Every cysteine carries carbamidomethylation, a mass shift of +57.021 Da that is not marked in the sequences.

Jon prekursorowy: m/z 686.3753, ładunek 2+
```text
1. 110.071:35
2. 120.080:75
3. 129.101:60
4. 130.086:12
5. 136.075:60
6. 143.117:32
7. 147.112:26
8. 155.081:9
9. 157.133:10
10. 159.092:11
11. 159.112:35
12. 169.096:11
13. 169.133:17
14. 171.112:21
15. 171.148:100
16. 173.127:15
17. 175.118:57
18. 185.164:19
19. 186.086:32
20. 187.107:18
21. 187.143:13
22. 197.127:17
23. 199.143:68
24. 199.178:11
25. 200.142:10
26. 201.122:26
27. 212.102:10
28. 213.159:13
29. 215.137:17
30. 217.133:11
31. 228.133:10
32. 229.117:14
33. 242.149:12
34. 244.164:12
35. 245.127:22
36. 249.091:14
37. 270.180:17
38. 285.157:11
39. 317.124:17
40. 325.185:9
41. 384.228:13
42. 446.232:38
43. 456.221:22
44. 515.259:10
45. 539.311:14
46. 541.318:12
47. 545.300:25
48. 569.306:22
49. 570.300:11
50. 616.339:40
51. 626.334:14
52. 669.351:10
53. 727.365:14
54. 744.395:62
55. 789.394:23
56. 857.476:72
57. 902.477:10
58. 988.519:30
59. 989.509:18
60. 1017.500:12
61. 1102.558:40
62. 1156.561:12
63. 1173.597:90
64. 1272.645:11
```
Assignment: VVANMLQAVGVDR, probability 0.99
Elemental formula: C58H102N18O18S
Monoisotopic mass: 1370.7340 Da
Explained intensity: 49%
Backbone bonds with an ion: 9 of 12
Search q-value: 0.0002
Measured neutral mass: 1370.736 Da
Stretches of unproven order: G10-D12
Assignments:
171.15	a2
1173.60	y11
857.48	y8
199.14	b2
744.40	y7
175.12	y1
1102.56	y10
616.34	y6
446.23	y4
186.09	internal AN
143.12	internal VA-CO
988.52	y9
545.30	y5
171.11	internal VA
317.12	internal ANM
270.18	b3
727.37	y7-NH3
242.15	internal LQ
1156.56	y11-NH3
228.13	internal AVG
515.26	b5
Probably co-isolated: SVM(+15.99)TLFSGPTDIYSHQVR, 3+, precursor 685.34. Ions: b2 187.11, y5 626.33, y6 789.39, y7 902.48, y8 1017.50

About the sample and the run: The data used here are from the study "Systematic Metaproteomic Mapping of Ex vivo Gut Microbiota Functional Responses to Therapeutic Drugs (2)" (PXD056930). Sample details: organism: human gut metagenome; material: feces (ex vivo cultured gut microbiota). The proteins had been digested by trypsin. The peptide ions were fragmented by HCD; the mass spectrometer was Orbitrap Exploris 480.